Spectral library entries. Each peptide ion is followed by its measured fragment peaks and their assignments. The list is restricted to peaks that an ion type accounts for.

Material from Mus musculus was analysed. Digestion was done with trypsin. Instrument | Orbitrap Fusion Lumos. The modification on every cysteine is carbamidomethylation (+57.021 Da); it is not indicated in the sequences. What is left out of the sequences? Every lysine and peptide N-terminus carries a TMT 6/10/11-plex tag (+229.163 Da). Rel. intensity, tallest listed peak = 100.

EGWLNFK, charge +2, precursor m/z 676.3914
120.0804 5 imm(F)
159.0914 5 imm(W)
230.1693 100 whole tag
331.2173 20 a1
359.2119 26 b1
376.2750 24 y1
416.2337 26 b2
523.3430 12 y2
574.3181 31 a3
602.3133 31 b3
620.3588 5 y3-17
637.3858 29 y3
715.3963 16 b4
750.4706 12 y4
829.4399 15 b5
976.5072 7 b6
P(correct): 0.99

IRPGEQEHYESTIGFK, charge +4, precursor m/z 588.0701
102.0548 4 imm(E)
110.0709 20 imm(H)
120.0803 6 imm(F)
136.0752 46 imm(Y)
171.1122 6 IG internal
230.1688 27 whole tag
250.1800 3 b2^2
265.1182 3 YE-28 internal
293.1122 4 YE internal
343.2532 4 b1
376.2750 34 y1
519.2607 8 b11^3
523.3430 23 y2
580.3647 80 y3
693.4485 10 y4
782.4697 4 b5
819.9094 4 b12-18^2
881.5289 6 y6
910.5305 10 b6
1011.5773 34 a7
1039.5720 62 b7
1148.6355 71 a8
1176.6300 100 b8
1311.6959 4 a9
1339.6947 22 b9
1440.7418 8 a10
1468.7356 34 b10
1537.7579 20 b11-18
1555.7705 5 b11
P(correct): 0.99

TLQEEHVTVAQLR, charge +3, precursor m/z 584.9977
102.0550 4 imm(E)
110.0709 54 imm(H)
158.0919 6 y1-17
175.1183 17 y1
200.1023 4 AQ internal
209.1392 8 HV-28 internal
230.1696 16 whole tag
237.1339 4 HV internal
249.0976 5 EH-18 internal
267.1080 7 EH internal
271.1759 6 y2-17
299.1709 2 VAQ internal
313.1860 2 AQL internal
331.2169 11 b1
399.2347 4 y3-17
416.2607 3 y3
416.3065 3 a2
444.3012 23 b2
462.2765 2 y8^2
487.2978 18 y4
544.3646 4 a3
572.3594 32 b3
624.8418 5 b9-18^2
669.3655 3 b10^2
669.4039 2 y6-18
673.4071 14 a4
687.4135 100 y6
701.4022 49 b4
768.4718 3 y7-18
786.4818 54 y7
802.4495 23 a5
812.4332 3 b5-18
830.4445 88 b5
923.5413 9 y8
939.5078 21 a6
949.4920 6 b6-18
967.5027 46 b6
1052.5867 2 y9
1066.5717 8 b7
1149.6091 12 b8-18
1181.6265 4 y10
P(correct): 0.99